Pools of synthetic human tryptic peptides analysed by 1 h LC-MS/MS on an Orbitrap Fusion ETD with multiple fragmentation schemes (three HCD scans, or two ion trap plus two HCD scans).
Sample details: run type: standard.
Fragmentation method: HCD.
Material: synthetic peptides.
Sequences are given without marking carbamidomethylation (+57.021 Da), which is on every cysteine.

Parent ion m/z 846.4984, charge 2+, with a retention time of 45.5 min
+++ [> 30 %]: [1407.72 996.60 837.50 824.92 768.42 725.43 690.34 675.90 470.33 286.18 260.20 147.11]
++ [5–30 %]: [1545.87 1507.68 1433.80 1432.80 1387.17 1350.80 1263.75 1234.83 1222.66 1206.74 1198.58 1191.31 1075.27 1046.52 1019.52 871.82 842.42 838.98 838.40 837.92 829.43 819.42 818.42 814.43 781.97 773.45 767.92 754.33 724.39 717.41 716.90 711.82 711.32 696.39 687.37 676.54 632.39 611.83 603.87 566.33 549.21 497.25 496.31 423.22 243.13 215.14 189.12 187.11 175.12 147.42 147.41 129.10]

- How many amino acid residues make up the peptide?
  The peptide is 15 residues long.

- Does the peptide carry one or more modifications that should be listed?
  No.

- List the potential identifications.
  ELVSGPLPCRLPLLK
Certainty: near certain
Alternative assignments: none

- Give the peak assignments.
  y1-H2O = 129.10; y1 = 147.11; int VS = 187.11; a2 = 215.14; b2 = 243.13; y2 = 260.20; y4 = 470.33; y10^2+ = 603.87; b11^2+ = 611.83; y11^2+ = 632.39; y12^2+ = 675.90; b7 = 696.39; b13^2+ = 716.90; b13^2+ isotope = 717.41; y13^2+ = 725.43; b14^2+ = 773.45; y14^2+ = 781.97; p-H2O^2+ = 837.50; y8 = 996.60; y10 = 1206.74; b11 = 1222.66; y11 = 1263.75; y12 = 1350.80; b13 = 1432.80; b13 isotope = 1433.80; b14 = 1545.87

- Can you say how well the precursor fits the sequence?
  Calc. m/z 846.4975, error +1.1 ppm.

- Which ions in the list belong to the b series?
  b2, b7, b11, b13 and b14.